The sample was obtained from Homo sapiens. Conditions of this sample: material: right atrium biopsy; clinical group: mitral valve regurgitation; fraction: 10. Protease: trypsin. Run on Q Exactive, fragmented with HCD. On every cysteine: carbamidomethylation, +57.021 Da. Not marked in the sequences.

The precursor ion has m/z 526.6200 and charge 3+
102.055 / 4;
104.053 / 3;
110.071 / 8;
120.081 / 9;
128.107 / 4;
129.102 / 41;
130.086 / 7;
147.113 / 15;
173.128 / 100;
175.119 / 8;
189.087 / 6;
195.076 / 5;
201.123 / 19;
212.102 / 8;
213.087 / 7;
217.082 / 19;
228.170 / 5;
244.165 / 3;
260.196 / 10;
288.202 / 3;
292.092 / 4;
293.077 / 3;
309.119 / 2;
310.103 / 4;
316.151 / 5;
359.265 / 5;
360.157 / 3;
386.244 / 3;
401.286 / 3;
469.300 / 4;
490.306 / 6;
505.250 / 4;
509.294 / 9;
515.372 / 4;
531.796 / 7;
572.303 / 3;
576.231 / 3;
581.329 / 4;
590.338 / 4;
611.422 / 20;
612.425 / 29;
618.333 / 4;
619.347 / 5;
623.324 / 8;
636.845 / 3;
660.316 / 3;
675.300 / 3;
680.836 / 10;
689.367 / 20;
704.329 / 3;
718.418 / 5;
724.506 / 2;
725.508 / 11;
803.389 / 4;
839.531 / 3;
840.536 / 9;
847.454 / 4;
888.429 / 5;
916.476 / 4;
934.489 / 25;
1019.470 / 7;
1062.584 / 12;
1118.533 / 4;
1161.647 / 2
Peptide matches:
  SLSEVKSEVEMVIK, probability 0.99
PTMs: none
Molecular formula: C68H120N16O24S
Calculated mass: 1576.8382 Da
Mass error: -0.0 ppm
Bonds covered: 11 of 13
From protein: Dystrophin (DMD, P11532)
Position in protein: 1511-1524
Species: Homo sapiens
Order not shown by the fragments: S1-L2, S3-E4
Assigned peaks: imm. E 102.055 | imm. M 104.053 | y1-H2O 129.102 | y1-NH3 130.086 | y1 147.113 | a2 173.128 | SE-CO internal 189.087 | b2 201.123 | SE internal 217.082 | VK internal 228.170 | y2 260.196 | SEV internal 316.151 | y3 359.265 | VEM internal 360.157 | y4 490.306 | y9(2+) 531.796 | y10(2+) 581.329 | y5 619.347 | y11-H2O(2+) 636.845 | y12(2+) 689.367 | y6 718.418 | y7 847.454 | y8-H2O 916.476 | y8 934.489 | y9 1062.584 | y10 1161.647